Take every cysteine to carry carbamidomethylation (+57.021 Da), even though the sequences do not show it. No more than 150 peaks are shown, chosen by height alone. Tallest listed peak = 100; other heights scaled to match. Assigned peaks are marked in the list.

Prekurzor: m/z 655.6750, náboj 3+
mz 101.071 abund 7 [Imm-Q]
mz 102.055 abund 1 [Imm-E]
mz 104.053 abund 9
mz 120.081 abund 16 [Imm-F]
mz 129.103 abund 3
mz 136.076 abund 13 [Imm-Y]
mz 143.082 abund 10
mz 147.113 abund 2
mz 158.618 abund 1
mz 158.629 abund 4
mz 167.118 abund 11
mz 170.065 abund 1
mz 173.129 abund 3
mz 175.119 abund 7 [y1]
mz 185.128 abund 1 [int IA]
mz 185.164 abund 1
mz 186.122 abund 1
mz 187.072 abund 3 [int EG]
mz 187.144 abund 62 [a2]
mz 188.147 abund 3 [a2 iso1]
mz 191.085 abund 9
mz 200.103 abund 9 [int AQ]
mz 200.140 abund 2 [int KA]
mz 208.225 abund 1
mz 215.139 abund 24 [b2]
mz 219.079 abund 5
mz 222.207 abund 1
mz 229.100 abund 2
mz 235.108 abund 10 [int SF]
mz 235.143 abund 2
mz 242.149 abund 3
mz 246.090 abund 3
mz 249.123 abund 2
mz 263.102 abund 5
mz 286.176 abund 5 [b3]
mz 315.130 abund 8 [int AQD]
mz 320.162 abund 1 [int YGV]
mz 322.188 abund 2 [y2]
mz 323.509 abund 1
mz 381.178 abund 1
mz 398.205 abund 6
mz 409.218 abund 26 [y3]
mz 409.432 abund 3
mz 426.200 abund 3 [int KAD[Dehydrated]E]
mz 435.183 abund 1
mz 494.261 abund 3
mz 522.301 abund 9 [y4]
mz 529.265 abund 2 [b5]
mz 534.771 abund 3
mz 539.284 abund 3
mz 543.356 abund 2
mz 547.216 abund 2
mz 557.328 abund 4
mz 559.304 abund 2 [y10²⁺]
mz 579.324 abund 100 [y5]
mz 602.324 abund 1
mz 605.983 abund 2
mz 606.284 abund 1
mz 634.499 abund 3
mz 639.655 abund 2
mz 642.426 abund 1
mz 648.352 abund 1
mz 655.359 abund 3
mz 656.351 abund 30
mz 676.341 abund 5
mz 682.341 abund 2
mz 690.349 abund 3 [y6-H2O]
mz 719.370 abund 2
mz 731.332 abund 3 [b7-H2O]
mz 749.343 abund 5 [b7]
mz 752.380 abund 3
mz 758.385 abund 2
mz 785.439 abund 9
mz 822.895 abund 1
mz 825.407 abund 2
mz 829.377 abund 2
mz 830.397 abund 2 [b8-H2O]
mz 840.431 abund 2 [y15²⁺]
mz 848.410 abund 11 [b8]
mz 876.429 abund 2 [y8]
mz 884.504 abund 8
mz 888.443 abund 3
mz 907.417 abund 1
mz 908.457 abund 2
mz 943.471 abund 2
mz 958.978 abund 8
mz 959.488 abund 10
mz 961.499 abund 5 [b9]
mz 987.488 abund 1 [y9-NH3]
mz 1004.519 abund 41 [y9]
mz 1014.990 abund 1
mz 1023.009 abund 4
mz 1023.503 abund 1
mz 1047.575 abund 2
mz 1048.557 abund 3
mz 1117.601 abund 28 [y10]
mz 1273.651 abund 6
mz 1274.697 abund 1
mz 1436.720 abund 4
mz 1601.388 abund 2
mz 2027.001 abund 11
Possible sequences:
1) TIAQDYGVLKAD[Dehydrated]EGISFR [tentative]
2) TIAQDYGVLKADE[Dehydrated]GISFR [doubtful]
Localization is not certain.
Observed mass: 1964.003 Da

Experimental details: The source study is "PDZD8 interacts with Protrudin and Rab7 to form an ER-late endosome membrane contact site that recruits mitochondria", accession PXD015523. The specimen is from Homo sapiens. DSP-crosslinked HCT116 lysates; antibody pull-down on protein G magnetic beads, on-column trypsin digestion, C18 StageTips; 50 cm PepMap column, 140 min gradient, Q Exactive Plus, data-dependent top-10 HCD; MaxQuant/Andromeda peak lists. Recorded for this sample: strain: HCT116; material: cells; treatment: DSP crosslinking; extract: immunoprecipitation, on-bead tryptic digest. Proteins were digested with trypsin. The measurements were made on Q Exactive Plus. Multiply charged fragments may be listed at their singly charged m/z, since the data were charge-deconvoluted.